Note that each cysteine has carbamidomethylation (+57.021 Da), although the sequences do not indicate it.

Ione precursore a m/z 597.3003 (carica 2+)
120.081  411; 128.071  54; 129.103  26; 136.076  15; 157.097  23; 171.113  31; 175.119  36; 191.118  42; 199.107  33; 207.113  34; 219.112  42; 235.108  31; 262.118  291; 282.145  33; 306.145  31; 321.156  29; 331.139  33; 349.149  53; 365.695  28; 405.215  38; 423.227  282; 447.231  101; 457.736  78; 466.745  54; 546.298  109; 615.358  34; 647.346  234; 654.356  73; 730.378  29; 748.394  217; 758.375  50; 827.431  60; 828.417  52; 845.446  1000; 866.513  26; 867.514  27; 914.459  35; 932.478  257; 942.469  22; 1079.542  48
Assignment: [+43.0058]-AFSPTTVNTGR
Confidence in the match: 99%
Protein: Protein transport protein Sec61 subunit alpha isoform 1 (SEC61A1, P61619)
Location: 195-205
Residues whose order the peaks leave open: N8-G10
Assigned peaks:
175.12: y1 +R
447.23: y4 +NTG
546.30: y5 +V
647.35: y6 +T
748.39: y7 +T
845.45: y8 +P
423.23: y8 2+
932.48: y9 +S
466.75: y9 2+
1079.54: y10 +F
262.12: b2 +[+43.0058]-AF
349.15: b3 +S
730.38: y7-H2O
365.70: y7-H2O 2+
827.43: y8-H2O
828.42: y8-NH3
914.46: y9-H2O
457.74: y9-H2O 2+
331.14: b3-H2O
321.16: a3
171.11: int(PT-CO)
199.11: int(PT)
207.11: int(FS-CO)
235.11: int(FS)
120.08: imm F

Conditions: The biological material was derived from Homo sapiens. Sample conditions: run type: fraction series; strain: HEK293; material: cells; fraction: 08. Proteolysis: trypsin. Fragmentation | HCD.